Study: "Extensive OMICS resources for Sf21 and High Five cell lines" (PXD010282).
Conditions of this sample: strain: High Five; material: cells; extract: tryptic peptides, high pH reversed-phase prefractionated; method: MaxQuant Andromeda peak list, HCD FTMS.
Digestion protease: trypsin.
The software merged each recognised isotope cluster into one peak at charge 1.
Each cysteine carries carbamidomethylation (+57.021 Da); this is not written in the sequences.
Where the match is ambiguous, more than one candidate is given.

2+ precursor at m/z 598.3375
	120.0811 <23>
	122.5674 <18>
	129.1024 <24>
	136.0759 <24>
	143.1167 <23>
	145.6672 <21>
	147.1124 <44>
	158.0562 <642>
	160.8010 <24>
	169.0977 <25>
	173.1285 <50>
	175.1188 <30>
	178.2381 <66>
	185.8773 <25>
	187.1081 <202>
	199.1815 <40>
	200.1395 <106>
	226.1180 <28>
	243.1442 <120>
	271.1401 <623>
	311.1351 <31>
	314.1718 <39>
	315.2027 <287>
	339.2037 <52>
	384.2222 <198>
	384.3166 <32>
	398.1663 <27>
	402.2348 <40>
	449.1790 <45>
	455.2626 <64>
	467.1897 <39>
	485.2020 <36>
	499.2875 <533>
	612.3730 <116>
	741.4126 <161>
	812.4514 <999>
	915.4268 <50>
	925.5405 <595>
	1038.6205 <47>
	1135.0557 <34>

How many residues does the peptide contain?
11 amino acid residues.

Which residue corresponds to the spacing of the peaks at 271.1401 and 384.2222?
The peaks are 113.0821 apart, matching leucine or isoleucine (L/I) with residue mass 113.0841.

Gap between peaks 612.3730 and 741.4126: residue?
The spacing comes out at 129.0396. That corresponds to glutamate (E), residue mass 129.0426.

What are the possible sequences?
(carb)-NIIAELPSPAK - very likely

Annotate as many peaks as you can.
m/z 129.10: y1-H2O
m/z 147.11: y1
m/z 158.06: b1
m/z 169.10: internal PA
m/z 200.14: y2-H2O
m/z 243.14: a2
m/z 271.14: b2
m/z 314.17: internal IAE
m/z 315.20: y3
m/z 384.22: b3
m/z 402.23: y4
m/z 455.26: b4
m/z 499.29: y5
m/z 612.37: y6
m/z 741.41: y7
m/z 812.45: y8
m/z 925.54: y9
m/z 1038.62: y10

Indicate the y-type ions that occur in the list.
y1, y3, y4, y5, y6, y7, y8, y9 and y10.

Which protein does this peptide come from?
E1 ubiquitin-activating enzyme (LOC118269427, A0A2H1X2R9, Spodoptera frugiperda), residues 816 to 826; it is shared, with other genes numbering 1.

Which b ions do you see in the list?
b1, b2, b3 and b4.